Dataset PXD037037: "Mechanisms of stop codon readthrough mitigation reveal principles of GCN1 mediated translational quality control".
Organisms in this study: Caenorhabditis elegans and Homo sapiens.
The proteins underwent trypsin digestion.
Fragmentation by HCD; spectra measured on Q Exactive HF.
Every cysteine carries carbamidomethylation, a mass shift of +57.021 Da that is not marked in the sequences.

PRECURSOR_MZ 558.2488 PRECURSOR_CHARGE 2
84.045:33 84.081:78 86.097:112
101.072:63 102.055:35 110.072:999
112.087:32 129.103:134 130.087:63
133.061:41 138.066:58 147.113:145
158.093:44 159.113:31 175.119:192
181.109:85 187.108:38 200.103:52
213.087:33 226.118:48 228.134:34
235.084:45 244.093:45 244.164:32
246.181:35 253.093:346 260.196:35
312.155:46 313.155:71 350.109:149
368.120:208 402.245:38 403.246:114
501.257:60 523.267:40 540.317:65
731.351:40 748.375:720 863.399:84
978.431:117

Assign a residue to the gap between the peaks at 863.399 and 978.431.
The gap is 115.032, which matches aspartate (D), residue mass 115.027.

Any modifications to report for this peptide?
Negative.

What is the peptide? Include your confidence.
* HDDPQFNSR (firm, 99%)

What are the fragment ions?
110.072 [imm. H], 748.375 [y6], 253.093 [b2], 368.120 [b3], 175.119 [y1], 350.109 [b3-H2O], 978.431 [y8], 863.399 [y7], 101.072 [imm. Q], 226.118 [internal PQ], 235.084 [b2-H2O], 158.093 [y1-NH3], 523.267 [y4], 731.351 [y6-NH3], 213.087 [internal DP], 84.045 [imm. Q-NH3], 112.087 [imm. R-NH3]

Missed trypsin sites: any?
No.

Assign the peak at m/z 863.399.
Ion: y7. m/z: 863.399. Corresponds to the last 7 residues (DPQFNSR), charge 1+.

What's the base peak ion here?
The ion at m/z 110.072 is imm. H, corresponding to the immonium ion of histidine.